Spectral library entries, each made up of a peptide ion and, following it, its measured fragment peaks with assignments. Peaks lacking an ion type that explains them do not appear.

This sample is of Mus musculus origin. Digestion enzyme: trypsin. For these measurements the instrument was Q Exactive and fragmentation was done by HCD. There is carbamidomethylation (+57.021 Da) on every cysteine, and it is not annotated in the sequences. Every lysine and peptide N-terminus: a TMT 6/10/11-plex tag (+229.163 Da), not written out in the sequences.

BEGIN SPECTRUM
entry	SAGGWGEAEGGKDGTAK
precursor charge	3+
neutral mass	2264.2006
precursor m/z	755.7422
(159.092 6) immonium W
(187.072 1) GE internal
(230.171 100) cleaved tag
(289.207 10) a1
(317.203 25) b1
(360.246 8) a2
(370.229 1) b2-H2O
(376.276 24) y1
(388.240 14) b2
(445.262 12) b3
(447.314 14) y2
(472.309 1) GGK internal
(474.288 1) a4
(502.283 18) b4
(539.340 3) y6 2+
(539.839 3) y6 2+ isotope
(548.362 6) y3
(567.849 5) y7 2+
(587.335 6) GGKD internal
(596.359 24) y8 2+
(605.383 57) y4
(660.368 12) a5
(660.881 1) y9 2+
(688.362 9) b5
(696.401 12) y10 2+
(696.902 13) y10 2+ isotope
(720.410 9) y5
(745.385 7) b6
(749.738 3) precursor-H2O 3+
(750.072 10) precursor-NH3 3+
(773.407 3) b12 2+
(789.431 6) y12 2+
(830.921 21) b13 2+
(846.433 4) a7
(859.431 3) b14 2+
(874.428 17) b7
(882.470 4) y13 2+
(909.957 2) b15 2+
(910.458 2) b15 2+ isotope
(939.493 4) y15 2+
(939.994 8) y15 2+ isotope
(945.466 11) b8
(975.011 4) y16 2+
(975.509 6) y16 2+ isotope
(1074.508 10) b9
(1191.711 3) y8
(1391.799 1) y10
END SPECTRUM
Est. probability: 99%

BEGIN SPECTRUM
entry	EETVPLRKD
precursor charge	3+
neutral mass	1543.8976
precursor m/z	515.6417
(102.055 8) immonium E
(112.087 5) immonium R-NH3
(230.171 100) cleaved tag
(246.156 8) y2 2+
(331.218 13) a1
(359.213 24) b1
(367.246 5) PLR internal
(420.761 15) y5-NH3 2+
(429.275 10) y5 2+
(429.776 11) y5 2+ isotope
(460.261 11) a2
(488.256 39) b2
(491.304 25) y2
(527.808 10) b7 2+
(529.333 12) y7 2+
(561.309 14) a3
(571.293 19) b3-H2O
(589.304 70) b3
(593.856 11) y8 2+
(594.355 11) y8 2+ isotope
(630.378 13) y3-NH3
(660.375 11) a4
(670.363 10) b4-H2O
(688.371 34) b4
(743.461 7) y4-NH3
(840.515 22) y5-NH3
(857.542 8) y5
END SPECTRUM
Est. probability: 95%